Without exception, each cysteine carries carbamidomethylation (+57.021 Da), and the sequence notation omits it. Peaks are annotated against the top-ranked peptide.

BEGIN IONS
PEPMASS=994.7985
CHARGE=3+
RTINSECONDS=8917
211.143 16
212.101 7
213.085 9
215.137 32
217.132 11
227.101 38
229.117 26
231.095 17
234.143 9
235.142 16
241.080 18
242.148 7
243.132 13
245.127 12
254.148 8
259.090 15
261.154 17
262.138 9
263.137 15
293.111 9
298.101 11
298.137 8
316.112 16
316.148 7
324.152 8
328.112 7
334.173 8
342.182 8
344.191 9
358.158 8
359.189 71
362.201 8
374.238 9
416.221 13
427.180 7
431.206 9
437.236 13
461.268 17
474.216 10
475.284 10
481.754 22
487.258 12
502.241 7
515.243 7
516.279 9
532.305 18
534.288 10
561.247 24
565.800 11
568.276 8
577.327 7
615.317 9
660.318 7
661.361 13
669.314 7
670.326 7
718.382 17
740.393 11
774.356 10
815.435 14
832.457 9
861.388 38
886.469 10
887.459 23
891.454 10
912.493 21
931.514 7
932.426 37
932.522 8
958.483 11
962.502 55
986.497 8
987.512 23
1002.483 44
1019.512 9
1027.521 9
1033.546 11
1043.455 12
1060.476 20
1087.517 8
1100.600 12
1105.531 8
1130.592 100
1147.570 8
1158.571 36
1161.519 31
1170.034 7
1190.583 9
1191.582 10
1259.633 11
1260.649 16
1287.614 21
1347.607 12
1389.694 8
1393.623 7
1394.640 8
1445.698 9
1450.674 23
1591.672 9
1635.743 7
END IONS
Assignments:
262.14,y2
359.19,y3
474.22,y4
561.25,y5
660.32,y6
774.36,y7
861.39,y8
932.43,y9
1060.48,y10
1161.52,y11
1347.61,y12
1591.67,y14
243.13,b2
1635.74,b14
1043.46,y10-NH3
215.14,a2
324.15,int(PEP)
328.11,int(DPD)
334.17,int(GLY)
342.18,int(PLM)
437.24,int(LPEP)
568.28,int(PEPLM)
Rank 1: ELPEPLMTFGLYDEWTQASNVSDPDK
Probability correct: 0.99
Monoisotopic mass: 2981.3641 Da | Intensity explained: 26% | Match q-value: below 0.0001 | Species: Sparus aurata | Measured neutral mass: 2981.374 Da | Stretches of unproven order: E1-L2, P3-Y12, D13-E14, D25-K26

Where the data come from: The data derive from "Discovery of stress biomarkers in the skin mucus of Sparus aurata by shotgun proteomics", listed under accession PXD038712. Species of origin: Sparus aurata. Sample conditions: material: skin mucus; treatment: hypoxia. The peptides result from digestion with trypsin. MS used: Q Exactive.